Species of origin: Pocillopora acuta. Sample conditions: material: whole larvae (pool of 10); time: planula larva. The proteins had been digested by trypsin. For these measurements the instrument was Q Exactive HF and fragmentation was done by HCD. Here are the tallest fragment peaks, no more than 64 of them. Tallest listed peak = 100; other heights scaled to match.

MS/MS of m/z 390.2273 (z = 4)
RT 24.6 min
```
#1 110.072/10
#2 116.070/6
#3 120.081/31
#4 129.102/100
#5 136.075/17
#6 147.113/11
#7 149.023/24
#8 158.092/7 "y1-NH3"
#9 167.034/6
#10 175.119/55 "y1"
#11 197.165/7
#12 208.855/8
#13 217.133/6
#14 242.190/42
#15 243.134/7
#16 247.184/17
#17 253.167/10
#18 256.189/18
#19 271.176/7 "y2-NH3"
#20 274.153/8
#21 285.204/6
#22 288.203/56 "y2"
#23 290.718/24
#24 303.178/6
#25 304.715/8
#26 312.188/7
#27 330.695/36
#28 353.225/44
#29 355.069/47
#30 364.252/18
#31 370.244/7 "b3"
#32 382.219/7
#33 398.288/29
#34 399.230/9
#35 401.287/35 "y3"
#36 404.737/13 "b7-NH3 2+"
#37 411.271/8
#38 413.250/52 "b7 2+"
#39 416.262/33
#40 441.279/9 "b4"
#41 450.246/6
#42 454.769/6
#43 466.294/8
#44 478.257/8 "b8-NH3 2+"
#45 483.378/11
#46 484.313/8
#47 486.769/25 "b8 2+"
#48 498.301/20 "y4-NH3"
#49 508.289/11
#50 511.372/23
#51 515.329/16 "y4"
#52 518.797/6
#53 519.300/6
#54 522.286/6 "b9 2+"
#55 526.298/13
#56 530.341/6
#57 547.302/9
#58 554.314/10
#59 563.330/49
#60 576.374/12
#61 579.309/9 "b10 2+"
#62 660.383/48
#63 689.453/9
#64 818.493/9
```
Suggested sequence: KLQALRDM[Oxidation]ANLLR
Match probability: 0.99
Formula: C66H120N22O19S
Precursor error: -1.3 ppm
Bond coverage: 8 of 12
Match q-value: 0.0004